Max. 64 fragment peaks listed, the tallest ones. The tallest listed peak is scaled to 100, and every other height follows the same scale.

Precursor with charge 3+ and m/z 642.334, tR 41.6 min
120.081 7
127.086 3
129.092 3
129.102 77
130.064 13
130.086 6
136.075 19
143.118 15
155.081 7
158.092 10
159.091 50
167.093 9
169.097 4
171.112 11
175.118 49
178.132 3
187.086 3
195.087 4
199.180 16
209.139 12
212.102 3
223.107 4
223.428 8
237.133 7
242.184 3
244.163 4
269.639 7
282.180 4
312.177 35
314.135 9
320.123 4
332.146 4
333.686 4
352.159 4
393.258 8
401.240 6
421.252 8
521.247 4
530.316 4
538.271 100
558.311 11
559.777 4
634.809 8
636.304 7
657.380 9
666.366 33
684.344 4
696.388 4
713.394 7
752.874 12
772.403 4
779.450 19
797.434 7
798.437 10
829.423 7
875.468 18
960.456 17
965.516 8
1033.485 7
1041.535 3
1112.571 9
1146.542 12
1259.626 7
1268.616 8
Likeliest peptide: LLGHHVN[Deamidated]GMWLKPEHR - very strong, 98%
Modified residues: deamidation on N7; Elemental formula: C87H133N27O21S; Theoretical neutral mass: 1923.9890 Da; Intensity explained: 66%; Backbone bonds with an ion: 11 of 15; From protein: Aldehyde dehydrogenase family 16 member A1 (Aldh16a1, Q571I9); Measured neutral mass: 1923.980 Da; Residues whose order the peaks leave open: L1-H4, P13-E14
Fragment assignments: 538.27 [y4+]; 159.09 [imm(W)]; 175.12 [y1+]; 312.18 [y2+]; 666.37 [y5+]; 779.45 [y6+]; 960.46 [b9+]; 199.18 [a2+]; 143.12 [LG-CO internal]; 209.14 [HV-CO internal]; 752.87 [y12++]; 1146.54 [b10+]; 171.11 [LG internal]; 558.31 [b5+]; 158.09 [y1-NH3+]; 657.38 [b6+]; 167.09 [GH-CO internal]; 1268.62 [y10+]; 965.52 [y7+]; 393.26 [a4+]; 634.81 [y10++]; 421.25 [b4+]; 269.64 [y4++]; 1259.63 [b11+]; 829.42 [b8+]; 237.13 [HV internal]; 195.09 [GH internal]; 332.15 [GHH internal]; 684.34 [y11++]; 521.25 [y4-NH3+]; 352.16 [HVN[Deamidated] internal]; 333.69 [y5++]; 530.32 [a5+]; 772.40 [b7+]; 242.18 [LK internal]

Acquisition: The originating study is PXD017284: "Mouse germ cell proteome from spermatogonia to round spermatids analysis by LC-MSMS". The material is from Mus musculus. Sample conditions: material: male germ cells; fraction: fraction 4. Proteins were proteolysed with trypsin. Which instrument and fragmentation? Q Exactive HF and HCD.